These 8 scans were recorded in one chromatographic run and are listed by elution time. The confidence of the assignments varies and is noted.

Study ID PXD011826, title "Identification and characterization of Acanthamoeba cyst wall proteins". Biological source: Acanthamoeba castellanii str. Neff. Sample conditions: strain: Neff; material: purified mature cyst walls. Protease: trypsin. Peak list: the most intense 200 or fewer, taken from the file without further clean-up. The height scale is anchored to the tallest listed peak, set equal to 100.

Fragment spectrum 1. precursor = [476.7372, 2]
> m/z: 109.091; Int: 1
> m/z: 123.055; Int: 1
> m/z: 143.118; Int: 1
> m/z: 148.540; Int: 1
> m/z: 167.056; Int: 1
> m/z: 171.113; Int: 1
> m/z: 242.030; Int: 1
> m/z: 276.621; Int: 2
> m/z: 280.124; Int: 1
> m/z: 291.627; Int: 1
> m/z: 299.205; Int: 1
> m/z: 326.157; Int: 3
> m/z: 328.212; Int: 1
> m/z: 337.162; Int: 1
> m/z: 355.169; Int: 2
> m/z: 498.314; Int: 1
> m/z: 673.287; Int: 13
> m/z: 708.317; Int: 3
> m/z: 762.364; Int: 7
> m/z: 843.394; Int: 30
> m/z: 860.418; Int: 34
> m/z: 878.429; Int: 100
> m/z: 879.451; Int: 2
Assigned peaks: -
Top hit: not identified

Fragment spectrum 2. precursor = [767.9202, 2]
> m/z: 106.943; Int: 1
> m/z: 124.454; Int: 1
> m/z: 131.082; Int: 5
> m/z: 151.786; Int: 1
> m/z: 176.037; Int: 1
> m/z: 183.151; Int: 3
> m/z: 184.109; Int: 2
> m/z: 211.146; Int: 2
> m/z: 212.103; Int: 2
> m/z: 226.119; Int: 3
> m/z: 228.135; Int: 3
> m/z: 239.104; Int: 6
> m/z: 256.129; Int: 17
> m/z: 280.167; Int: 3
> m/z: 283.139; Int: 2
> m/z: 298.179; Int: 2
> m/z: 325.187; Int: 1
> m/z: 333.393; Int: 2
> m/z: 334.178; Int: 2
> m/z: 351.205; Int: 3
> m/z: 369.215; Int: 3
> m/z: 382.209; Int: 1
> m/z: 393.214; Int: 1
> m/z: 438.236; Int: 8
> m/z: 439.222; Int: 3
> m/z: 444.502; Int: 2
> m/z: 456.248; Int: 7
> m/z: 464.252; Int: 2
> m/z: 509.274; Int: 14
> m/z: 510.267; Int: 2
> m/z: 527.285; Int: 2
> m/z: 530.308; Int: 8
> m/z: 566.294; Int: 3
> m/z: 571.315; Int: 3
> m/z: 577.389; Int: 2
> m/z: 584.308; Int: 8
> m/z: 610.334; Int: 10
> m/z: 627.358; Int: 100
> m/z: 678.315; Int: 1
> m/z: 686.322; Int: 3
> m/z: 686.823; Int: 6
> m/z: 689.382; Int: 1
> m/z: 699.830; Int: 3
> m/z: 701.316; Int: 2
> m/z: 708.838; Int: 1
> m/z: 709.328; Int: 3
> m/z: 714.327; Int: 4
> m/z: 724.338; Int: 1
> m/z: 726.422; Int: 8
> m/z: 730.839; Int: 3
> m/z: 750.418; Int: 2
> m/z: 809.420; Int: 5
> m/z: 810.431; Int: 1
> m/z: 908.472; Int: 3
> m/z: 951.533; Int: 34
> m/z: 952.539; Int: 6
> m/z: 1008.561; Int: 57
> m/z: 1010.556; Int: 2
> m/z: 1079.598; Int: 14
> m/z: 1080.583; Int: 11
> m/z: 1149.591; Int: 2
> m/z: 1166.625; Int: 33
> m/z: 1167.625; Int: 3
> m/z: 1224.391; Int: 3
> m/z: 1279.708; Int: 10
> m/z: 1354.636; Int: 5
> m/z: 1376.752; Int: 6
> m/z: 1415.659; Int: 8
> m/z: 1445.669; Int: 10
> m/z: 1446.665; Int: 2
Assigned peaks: -
Top hit: none found

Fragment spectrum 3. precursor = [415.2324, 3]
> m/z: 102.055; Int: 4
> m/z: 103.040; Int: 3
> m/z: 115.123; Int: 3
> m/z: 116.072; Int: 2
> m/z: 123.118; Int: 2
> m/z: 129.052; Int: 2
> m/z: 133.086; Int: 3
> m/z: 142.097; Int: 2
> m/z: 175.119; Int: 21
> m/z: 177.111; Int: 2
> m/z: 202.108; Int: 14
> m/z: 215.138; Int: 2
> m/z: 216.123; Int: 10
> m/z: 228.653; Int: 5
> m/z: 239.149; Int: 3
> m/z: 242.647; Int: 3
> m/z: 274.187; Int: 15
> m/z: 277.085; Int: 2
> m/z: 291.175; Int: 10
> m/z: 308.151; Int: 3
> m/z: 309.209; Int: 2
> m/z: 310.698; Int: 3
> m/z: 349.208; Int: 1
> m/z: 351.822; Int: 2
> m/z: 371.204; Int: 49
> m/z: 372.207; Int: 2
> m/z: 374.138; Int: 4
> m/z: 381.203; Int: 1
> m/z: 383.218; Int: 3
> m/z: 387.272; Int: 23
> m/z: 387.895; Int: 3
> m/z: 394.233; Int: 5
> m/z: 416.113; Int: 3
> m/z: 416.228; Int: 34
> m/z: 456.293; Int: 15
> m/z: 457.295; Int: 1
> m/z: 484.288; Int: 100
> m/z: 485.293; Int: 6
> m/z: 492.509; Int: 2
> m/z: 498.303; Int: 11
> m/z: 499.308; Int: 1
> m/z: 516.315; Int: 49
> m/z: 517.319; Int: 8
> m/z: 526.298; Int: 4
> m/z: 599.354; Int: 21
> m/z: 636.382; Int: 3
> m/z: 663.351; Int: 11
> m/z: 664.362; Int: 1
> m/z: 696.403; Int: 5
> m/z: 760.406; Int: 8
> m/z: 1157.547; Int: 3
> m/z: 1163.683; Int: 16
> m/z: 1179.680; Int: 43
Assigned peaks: 175.119 is y1 +R, 274.187 is y2 +V, 387.272 is y3 +L, 516.315 is y4 +E, 663.351 is y5 +M[Oxidation], 760.406 is y6 +P, 371.204 is b3 +VRD, 484.288 is b4 +L, 242.647 is b4²⁺, 291.175 is b5²⁺ +P, 498.303 is y4-H2O, 599.354 is y5-CH4SO, 696.403 is y6-CH4SO, 239.149 is b2-NH3, 456.293 is a4, 277.085 is int(M[Oxidation]E), 374.138 is int(PM[Oxidation]E), 102.055 is Imm-E, 372.207 is b3 13C, 457.295 is a4 13C, 485.293 is b4 13C, 499.308 is y4-H2O 13C, 517.319 is y4 13C
Top hit: VRDLPM[Oxidation]ELVR, probability 0.98
Modified residues: oxidation on M6
Calculated mass: 1242.6754 Da
Bonds covered: 7 of 9
Source protein: Twinarginine translocation pathway protein, putative (ACA1_068450, L8HFQ2)

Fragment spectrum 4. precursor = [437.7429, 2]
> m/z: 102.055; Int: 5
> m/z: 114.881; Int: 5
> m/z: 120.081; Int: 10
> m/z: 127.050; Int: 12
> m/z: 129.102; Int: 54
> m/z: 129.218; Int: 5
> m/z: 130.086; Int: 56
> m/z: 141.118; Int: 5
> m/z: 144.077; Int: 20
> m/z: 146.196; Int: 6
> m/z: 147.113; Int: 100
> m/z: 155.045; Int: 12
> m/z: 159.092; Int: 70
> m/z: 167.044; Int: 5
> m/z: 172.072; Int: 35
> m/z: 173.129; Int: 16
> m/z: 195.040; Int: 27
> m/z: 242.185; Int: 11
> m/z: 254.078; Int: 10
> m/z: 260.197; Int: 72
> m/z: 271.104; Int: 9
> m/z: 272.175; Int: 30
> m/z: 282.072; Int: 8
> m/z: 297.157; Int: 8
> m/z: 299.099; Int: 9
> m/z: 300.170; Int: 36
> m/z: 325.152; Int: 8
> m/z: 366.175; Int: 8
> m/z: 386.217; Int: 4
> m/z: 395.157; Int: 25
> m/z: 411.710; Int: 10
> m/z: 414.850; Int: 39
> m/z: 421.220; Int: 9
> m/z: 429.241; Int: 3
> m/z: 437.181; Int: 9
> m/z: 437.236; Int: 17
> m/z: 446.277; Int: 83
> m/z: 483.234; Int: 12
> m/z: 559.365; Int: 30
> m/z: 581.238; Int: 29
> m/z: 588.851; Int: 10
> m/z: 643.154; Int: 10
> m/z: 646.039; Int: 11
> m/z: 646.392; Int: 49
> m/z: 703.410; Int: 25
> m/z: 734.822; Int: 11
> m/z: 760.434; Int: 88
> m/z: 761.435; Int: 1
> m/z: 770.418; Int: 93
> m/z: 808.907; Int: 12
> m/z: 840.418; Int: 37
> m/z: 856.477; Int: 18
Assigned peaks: 147.113 is y1 +K, 260.197 is y2 +I, 446.277 is y3 +W, 559.365 is y4 +L, 646.392 is y5 +S, 703.410 is y6 +G, 760.434 is y7 +G, 172.072 is b2 +NG, 129.102 is y1-H2O, 130.086 is y1-NH3, 242.185 is y2-H2O, 155.045 is b2-NH3, 299.099 is b4-NH3, 144.077 is a2, 272.175 is int(LW-CO), 300.170 is int(LW), 159.092 is Imm-W, 761.435 is y7 13C
Top hit: NGGSLWIK, probability 0.99
Modified residues: none
Calculated mass: 873.4709 Da
Bonds covered: 7 of 7

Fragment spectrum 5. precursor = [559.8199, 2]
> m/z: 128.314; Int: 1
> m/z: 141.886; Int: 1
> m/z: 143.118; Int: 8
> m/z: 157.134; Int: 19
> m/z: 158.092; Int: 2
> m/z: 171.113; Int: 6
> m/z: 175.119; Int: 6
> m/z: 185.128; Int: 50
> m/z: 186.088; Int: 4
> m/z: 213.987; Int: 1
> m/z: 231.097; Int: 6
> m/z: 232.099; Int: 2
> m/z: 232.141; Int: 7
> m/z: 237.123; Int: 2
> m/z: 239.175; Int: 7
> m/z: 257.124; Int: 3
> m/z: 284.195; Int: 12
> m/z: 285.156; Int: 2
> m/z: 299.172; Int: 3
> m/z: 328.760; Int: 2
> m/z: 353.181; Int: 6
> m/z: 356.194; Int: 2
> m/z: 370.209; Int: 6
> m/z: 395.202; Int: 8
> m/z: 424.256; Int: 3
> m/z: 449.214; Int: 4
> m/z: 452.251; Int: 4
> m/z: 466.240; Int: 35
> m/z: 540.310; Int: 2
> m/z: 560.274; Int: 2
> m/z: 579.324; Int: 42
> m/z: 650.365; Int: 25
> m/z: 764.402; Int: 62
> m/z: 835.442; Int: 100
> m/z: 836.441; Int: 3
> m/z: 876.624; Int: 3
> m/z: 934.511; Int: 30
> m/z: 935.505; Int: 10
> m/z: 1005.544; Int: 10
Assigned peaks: 175.119 is y1 +R, 232.141 is y2 +G, 395.202 is y3 +Y, 466.240 is y4 +A, 579.324 is y5 +I, 650.365 is y6 +A, 764.402 is y7 +N, 835.442 is y8 +A, 934.511 is y9 +V, 1005.544 is y10 +A, 185.128 is b2 +LA, 284.195 is b3 +V, 540.310 is b6 +ANA, 158.092 is y1-NH3, 449.214 is y4-NH3, 452.251 is b5-NH3, 157.134 is a2, 143.118 is int(AV-CO), 171.113 is int(AV), 186.088 is int(AN), 257.124 is int(ANA), 285.156 is int(VAN), 299.172 is int(NAI), 356.194 is int(AVAN), 370.209 is int(ANAI), 836.441 is y8 13C
Top hit: LAVANAIAYGR, probability 0.99
Modified residues: none
Calculated mass: 1117.6244 Da
Bonds covered: 10 of 10
Source protein: DUF541 domain-containing protein (ACA1_136090, L8GEU2)

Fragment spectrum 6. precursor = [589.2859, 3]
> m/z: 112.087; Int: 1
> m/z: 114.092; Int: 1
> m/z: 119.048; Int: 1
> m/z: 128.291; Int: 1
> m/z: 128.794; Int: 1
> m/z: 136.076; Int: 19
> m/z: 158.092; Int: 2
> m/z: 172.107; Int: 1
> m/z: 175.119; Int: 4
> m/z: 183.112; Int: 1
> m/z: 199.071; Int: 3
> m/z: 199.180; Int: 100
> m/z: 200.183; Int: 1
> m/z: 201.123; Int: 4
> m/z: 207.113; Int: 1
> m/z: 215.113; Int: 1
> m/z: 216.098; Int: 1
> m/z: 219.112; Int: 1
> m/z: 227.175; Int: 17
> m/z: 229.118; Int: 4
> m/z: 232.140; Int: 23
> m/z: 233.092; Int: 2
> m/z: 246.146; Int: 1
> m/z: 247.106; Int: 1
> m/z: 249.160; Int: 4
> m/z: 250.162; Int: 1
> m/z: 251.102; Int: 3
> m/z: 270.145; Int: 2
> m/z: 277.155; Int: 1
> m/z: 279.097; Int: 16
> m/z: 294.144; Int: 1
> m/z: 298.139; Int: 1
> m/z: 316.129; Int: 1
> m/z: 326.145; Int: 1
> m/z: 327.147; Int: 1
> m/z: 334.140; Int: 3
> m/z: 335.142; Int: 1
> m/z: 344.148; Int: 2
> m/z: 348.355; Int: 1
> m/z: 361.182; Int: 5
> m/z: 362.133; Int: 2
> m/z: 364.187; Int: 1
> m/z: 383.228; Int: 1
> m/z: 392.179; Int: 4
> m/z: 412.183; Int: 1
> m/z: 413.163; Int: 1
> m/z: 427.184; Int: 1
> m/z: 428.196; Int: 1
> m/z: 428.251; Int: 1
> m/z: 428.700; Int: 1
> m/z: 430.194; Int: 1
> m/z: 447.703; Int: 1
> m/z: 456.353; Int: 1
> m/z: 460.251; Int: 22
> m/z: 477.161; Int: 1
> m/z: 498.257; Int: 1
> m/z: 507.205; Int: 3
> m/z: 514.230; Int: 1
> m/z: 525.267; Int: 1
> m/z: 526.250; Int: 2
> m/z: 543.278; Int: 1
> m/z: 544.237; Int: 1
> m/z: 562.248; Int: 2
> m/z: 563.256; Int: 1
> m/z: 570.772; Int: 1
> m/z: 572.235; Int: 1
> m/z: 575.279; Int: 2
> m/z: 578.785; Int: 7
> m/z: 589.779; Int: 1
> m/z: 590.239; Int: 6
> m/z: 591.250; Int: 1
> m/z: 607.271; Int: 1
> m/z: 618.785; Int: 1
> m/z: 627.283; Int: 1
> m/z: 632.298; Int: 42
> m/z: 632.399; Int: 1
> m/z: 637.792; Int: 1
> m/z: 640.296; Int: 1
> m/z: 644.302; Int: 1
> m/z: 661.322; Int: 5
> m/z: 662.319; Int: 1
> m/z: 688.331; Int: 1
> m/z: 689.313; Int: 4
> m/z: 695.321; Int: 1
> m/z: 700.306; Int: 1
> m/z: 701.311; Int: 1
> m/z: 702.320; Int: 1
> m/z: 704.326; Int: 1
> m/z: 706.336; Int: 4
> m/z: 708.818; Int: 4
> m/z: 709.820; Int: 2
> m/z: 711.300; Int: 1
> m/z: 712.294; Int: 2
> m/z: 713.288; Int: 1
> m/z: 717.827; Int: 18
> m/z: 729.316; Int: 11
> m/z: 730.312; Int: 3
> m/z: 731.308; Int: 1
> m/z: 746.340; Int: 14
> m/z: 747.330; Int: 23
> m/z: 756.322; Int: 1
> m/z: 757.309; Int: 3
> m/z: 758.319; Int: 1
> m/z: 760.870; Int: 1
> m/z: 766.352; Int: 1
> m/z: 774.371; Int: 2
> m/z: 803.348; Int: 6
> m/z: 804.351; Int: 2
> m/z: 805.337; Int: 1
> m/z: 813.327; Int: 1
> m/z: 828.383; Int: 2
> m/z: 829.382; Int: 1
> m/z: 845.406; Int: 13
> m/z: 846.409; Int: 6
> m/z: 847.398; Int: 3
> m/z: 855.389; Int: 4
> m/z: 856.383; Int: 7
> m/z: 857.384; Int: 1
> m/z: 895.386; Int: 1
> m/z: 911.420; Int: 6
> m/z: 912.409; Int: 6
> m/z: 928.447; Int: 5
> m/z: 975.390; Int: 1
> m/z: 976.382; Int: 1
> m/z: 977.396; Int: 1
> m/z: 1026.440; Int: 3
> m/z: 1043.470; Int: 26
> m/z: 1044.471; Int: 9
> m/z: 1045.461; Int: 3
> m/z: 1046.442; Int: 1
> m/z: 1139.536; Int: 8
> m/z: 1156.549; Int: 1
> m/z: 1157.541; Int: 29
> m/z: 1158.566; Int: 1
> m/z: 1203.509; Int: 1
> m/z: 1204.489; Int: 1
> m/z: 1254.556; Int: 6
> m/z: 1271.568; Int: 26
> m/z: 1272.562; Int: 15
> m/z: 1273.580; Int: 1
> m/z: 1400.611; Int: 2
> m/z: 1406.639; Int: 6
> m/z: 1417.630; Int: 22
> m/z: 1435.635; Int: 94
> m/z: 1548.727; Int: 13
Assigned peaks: -
Top hit: unassigned

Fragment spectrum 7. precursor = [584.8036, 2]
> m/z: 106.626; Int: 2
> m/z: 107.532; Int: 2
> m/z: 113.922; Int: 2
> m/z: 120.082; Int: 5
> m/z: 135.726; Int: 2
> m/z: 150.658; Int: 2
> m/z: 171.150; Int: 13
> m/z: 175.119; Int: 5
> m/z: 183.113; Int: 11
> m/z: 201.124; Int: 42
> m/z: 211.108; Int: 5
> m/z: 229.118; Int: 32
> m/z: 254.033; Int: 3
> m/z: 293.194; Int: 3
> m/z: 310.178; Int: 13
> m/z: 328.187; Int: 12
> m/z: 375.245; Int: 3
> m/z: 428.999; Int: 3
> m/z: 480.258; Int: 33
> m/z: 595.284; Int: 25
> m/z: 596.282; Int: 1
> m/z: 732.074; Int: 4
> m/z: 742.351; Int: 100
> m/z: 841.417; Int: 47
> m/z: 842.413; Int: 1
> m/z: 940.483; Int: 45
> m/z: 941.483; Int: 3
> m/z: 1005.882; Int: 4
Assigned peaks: 175.119 is y1 +R, 480.258 is y4 +SAF, 595.284 is y5 +D, 742.351 is y6 +F, 841.417 is y7 +V, 940.483 is y8 +V, 229.118 is b2 +EV, 328.187 is b3 +V, 211.108 is b2-H2O, 310.178 is b3-H2O, 201.124 is a2, 120.082 is Imm-F, 596.282 is y5 13C, 842.413 is y7 13C, 941.483 is y8 13C
Top hit: EVVVFDSAFR, probability 0.98
Modified residues: none
Calculated mass: 1167.5924 Da
Bonds covered: 6 of 9
Source protein: TIGR03118 family protein (ACA1_208490, L8H0S6)

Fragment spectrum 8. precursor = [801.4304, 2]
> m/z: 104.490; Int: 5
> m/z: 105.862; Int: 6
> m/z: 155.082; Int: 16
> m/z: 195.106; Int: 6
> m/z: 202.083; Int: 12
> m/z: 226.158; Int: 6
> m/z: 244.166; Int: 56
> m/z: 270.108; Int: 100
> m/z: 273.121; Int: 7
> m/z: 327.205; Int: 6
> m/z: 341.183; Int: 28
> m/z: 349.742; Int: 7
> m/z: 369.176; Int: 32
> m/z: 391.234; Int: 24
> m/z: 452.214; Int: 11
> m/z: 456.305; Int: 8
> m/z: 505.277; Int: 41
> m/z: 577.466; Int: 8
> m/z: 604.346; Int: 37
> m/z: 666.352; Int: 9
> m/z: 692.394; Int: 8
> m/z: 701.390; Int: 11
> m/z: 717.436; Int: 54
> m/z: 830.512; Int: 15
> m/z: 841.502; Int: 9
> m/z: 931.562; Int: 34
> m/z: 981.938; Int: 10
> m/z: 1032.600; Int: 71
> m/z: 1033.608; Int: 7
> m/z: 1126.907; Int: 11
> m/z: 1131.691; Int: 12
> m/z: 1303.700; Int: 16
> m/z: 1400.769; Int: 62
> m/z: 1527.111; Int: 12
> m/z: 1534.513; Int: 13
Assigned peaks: 244.166 is y2 +PK, 391.234 is y3 +F, 505.277 is y4 +N, 604.346 is y5 +V, 717.436 is y6 +L, 830.512 is y7 +I, 931.562 is y8 +T, 1032.600 is y9 +T, 1400.769 is y13, 202.083 is b2 +SN, 155.082 is int(PG), 270.108 is int(PGD), 327.205 is int(LVN), 369.176 is int(PGDV), 1033.608 is y9 13C
Top hit: SNPGDVTTILVNFPK, probability 0.99
Modified residues: none
Calculated mass: 1600.8461 Da
Bonds covered: 9 of 14
Source protein: Twinarginine translocation pathway protein, putative (ACA1_068450, L8HFQ2)